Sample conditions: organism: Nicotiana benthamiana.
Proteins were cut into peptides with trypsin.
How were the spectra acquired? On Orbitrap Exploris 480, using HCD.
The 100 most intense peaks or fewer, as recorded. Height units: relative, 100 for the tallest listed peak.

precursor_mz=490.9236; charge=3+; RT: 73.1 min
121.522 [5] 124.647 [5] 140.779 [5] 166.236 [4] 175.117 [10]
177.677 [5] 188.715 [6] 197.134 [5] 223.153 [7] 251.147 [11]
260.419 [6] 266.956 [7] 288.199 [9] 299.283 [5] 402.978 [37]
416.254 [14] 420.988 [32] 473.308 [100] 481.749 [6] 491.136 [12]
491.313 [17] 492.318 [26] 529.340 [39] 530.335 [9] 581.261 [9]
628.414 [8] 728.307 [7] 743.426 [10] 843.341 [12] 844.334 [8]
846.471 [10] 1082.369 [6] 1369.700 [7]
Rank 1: HLSSSSEDVLQLR
Estimated confidence: 0.99
PTMs: none
Formula: C61H103N19O23
Share of listed intensity explained: 30%
Bonds covered: 7 of 12
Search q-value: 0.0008
Peak annotations:
ion	m/z
y1	175.12
y2	288.20
y3	416.25
y4	529.34
y5	628.41
y6	743.43
b2	251.15
b7	728.31
b8	843.34
b6-H2O	581.26
a2	223.15